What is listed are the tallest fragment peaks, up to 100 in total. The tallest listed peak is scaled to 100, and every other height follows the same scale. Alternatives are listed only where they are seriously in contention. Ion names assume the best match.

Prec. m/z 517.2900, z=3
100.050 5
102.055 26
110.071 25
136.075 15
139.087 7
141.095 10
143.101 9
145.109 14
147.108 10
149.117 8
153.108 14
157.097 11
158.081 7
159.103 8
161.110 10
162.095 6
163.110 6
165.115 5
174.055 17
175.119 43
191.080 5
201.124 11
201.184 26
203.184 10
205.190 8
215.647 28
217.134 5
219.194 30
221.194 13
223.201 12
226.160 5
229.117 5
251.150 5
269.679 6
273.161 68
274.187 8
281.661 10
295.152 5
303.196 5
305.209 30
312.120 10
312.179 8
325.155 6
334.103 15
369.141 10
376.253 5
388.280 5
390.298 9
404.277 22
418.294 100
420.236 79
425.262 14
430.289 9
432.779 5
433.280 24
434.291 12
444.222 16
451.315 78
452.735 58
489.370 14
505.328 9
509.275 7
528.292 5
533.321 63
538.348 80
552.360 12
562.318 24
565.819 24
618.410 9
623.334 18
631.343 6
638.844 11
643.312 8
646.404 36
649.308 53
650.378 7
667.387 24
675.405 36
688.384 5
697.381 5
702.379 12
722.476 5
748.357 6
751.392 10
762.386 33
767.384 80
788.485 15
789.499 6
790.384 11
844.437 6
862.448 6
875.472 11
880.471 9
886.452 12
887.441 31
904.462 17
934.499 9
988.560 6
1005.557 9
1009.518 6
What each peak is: 175.12 -> y1 | 274.19 -> y2 | 430.29 -> y3 | 215.65 -> y3^2 | 273.16 -> y4^2 | 904.46 -> y7 | 452.74 -> y7^2 | 509.28 -> y8^2 | 565.82 -> y9^2 | 420.24 -> b1 | 533.32 -> b2 | 646.40 -> b3 | 1005.56 -> b6 | 638.84 -> b8^2 | 688.38 -> b9^2 | 528.29 -> y4-NH3 | 643.31 -> y5-NH3 | 790.38 -> y6-NH3 | 886.45 -> y7-H2O | 887.44 -> y7-NH3 | 444.22 -> y7-NH3^2 | 505.33 -> a2 | 618.41 -> a3
Putative peptide: [iTRAQ8plex]-DLLPFDDRVR (99%)
Modified residues: an iTRAQ 8-plex tag on the N-terminus | Chemical formula: C62[13C]7H112N19[15N]O20 | Monoisotopic mass: 1548.8567 Da | Mass error: -5.5 ppm | Backbone bonds with an ion: 7 of 9 | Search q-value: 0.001 | Source protein: Cytidyltransferase-like domain-containing protein (PTTT1_LOCUS33642, A0A8J9S908) | Protein positions: 71-80 | Taxon: Phaeodactylum tricornutum | Order taken from the database: P4-D6

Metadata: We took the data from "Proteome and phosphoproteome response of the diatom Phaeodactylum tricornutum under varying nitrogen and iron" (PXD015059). Organism: Phaeodactylum tricornutum. The sample: material: cells. Enzymatic digestion was performed using trypsin. The mass spectrometer was LTQ Orbitrap Velos.